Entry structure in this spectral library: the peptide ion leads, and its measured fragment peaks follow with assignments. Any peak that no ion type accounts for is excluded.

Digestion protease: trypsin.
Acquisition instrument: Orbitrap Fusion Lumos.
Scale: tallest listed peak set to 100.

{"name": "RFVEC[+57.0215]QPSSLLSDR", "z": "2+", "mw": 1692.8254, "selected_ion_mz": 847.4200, "mass": [1693.827, 1537.738, 1519.721, 1502.695, 1390.663, 1317.655, 1291.604, 1289.664, 1204.578, 1176.579, 1162.551, 1091.498, 1073.479, 1063.492, 1004.462, 874.463, 857.434, 838.412, 820.376, 803.357, 792.379, 692.320, 532.288, 515.262, 385.207, 360.153, 287.151, 175.119, 158.092, 157.108], "rel": [100, 4, 15, 5, 4, 2, 3, 3, 4, 5, 5, 4, 2, 2, 1, 7, 1, 3, 7, 2, 3, 3, 3, 2, 1, 2, 2, 11, 2, 1], "annotation": ["precursor+", "y_13+", "b_13+", "b_13-NH3+", "y_12+", "b_11+", "y_11+", "a_11+", "b_10+", "a_10+", "y_10+", "b_9+", "b_9-H2O+", "a_9+", "b_8+", "y_8+", "y_8-NH3+", "precursor-H2O++", "b_6+", "b_6-NH3+", "a_6+", "b_5+", "b_4+", "b_4-NH3+", "internal PSSL", "y_3-NH3+", "b_2-NH3+", "y_1+", "y_1-NH3+", "y_1-H2O+"]}
ID confidence: 99%

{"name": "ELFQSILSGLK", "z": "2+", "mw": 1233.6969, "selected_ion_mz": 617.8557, "mass": [992.576, 975.552, 974.563, 845.507, 828.481, 827.495, 717.450, 630.419, 553.331, 517.334, 500.250, 496.790, 488.277, 476.253, 404.250, 390.205, 389.219, 386.238, 372.192, 371.228, 363.166, 345.158, 329.183, 317.218, 314.208, 311.171, 296.198, 276.134, 261.160, 260.197, 258.145, 243.134, 240.134, 233.165, 225.123, 216.098, 215.139, 201.123, 198.087, 173.128, 147.112, 130.086, 129.102, 120.080], "rel": [64, 3, 3, 50, 50, 24, 100, 23, 2, 35, 2, 1, 3, 3, 35, 2, 3, 2, 7, 4, 5, 4, 2, 13, 2, 2, 1, 17, 2, 4, 5, 25, 2, 4, 7, 2, 61, 4, 2, 2, 10, 4, 7, 60], "annotation": ["y_9+", "y_9-NH3+", "y_9-H2O+", "y_8+", "y_8-NH3+", "y_8-H2O+", "y_7+", "y_6+", "y_10++", "y_5+", "b_4-H2O+", "y_9++", "y_9-NH3++", "internal LFQS", "y_4+", "b_3+", "internal LFQ", "y_4-H2O+", "b_3-H2O+", "internal ILSG", "internal FQS", "internal FQS-H2O", "internal QSI", "y_3+", "internal SIL", "internal QSI-H2O", "internal SIL-H2O", "internal FQ", "internal LF", "y_2+", "internal LSG", "b_2+", "internal LSG-H2O", "internal LF-CO", "b_2-H2O+", "internal QS", "a_2+", "internal SI", "internal QS-H2O", "internal SI-CO", "y_1+", "y_1-NH3+", "y_1-H2O+", "immonium F"]}
ID confidence: 99%

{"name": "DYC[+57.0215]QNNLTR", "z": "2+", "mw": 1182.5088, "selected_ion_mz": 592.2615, "mass": [905.427, 888.403, 887.413, 745.394, 728.371, 727.388, 617.338, 600.312, 503.295, 486.267, 444.707, 444.214, 439.130, 403.142, 389.250, 289.098, 279.099, 276.167, 261.090, 259.141, 251.104, 175.119, 136.076, 133.043], "rel": [100, 17, 2, 64, 24, 5, 50, 7, 14, 3, 6, 5, 5, 2, 12, 8, 8, 19, 4, 3, 77, 14, 14, 25], "annotation": ["y_7+", "y_7-NH3+", "y_7-H2O+", "y_6+", "y_6-NH3+", "y_6-H2O+", "y_5+", "y_5-NH3+", "y_4+", "y_4-NH3+", "y_7-NH3++", "y_7-H2O++", "b_3+", "internal C[+57.0215]QN", "y_3+", "internal C[+57.0215]Q", "b_2+", "y_2+", "b_2-H2O+", "y_2-NH3+", "a_2+", "y_1+", "immonium Y", "immonium C(cam)"]}
ID confidence: 99%

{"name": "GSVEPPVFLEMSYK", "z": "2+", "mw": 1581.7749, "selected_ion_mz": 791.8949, "mass": [1322.637, 1210.616, 1192.605, 1113.562, 1016.513, 917.444, 770.378, 717.364, 683.376, 657.291, 639.282, 586.322, 554.331, 528.250, 457.280, 441.250, 397.208, 390.201, 373.169, 355.161, 345.177, 344.197, 326.172, 310.176, 294.182, 261.159, 244.129, 243.135, 229.119, 227.103, 226.119, 209.092, 201.124, 199.108, 197.129, 195.112, 187.108, 169.134, 159.113, 147.112], "rel": [2, 100, 4, 52, 12, 34, 14, 2, 24, 11, 2, 7, 9, 11, 3, 10, 7, 3, 2, 2, 2, 6, 3, 5, 11, 2, 8, 2, 8, 3, 29, 3, 5, 4, 9, 3, 2, 12, 2, 7], "annotation": ["y_11-NH3+", "y_10+", "y_10-H2O+", "y_9+", "y_8+", "y_7+", "y_6+", "internal PVFLEM", "internal PPVFLE", "y_5+", "y_5-H2O+", "internal PVFLE", "internal PPVFL", "y_4+", "internal PVFL", "internal PPVF", "y_3+", "internal FLE", "b_4+", "b_4-H2O+", "a_4+", "internal PVF", "internal VEP", "y_2+", "internal PPV", "internal FL", "b_3+", "internal LE", "internal VE", "internal EP", "b_3-H2O+", "internal EP-H2O", "internal VE-CO", "internal EP-CO", "internal PV", "internal PP", "internal SV", "internal PV-CO", "internal SV-CO", "y_1+"]}
ID confidence: 99%

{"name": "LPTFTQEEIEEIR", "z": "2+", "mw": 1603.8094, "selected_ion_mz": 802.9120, "mass": [1491.727, 1473.712, 1394.671, 1377.660, 1376.669, 1293.634, 1276.601, 1146.557, 1128.545, 1045.511, 1028.490, 1027.499, 917.450, 899.440, 788.411, 659.366, 459.259, 447.222, 431.265, 417.244, 372.177, 346.176, 328.165, 312.191, 294.180, 288.203, 259.093, 249.123, 243.134, 230.113, 221.128, 211.144, 199.107, 183.149, 181.097, 175.119, 171.112], "rel": [21, 6, 86, 10, 6, 77, 6, 100, 9, 49, 25, 11, 62, 7, 33, 22, 6, 5, 4, 9, 4, 4, 12, 8, 6, 25, 4, 7, 6, 5, 11, 15, 18, 15, 15, 15, 17], "annotation": ["y_12+", "y_12-H2O+", "y_11+", "y_11-NH3+", "y_11-H2O+", "y_10+", "y_10-NH3+", "y_9+", "y_9-H2O+", "y_8+", "y_8-NH3+", "y_8-H2O+", "y_7+", "y_7-H2O+", "y_6+", "y_5+", "b_4+", "internal PTFT", "a_4+", "y_3+", "internal EEI", "internal PTF", "internal PTF-H2O", "b_3+", "b_3-H2O+", "y_2+", "internal EE", "internal TF", "internal EI", "internal TQ", "internal TF-CO", "b_2+", "internal PT", "a_2+", "internal PT-H2O", "y_1+", "internal PT-CO"]}
ID confidence: 99%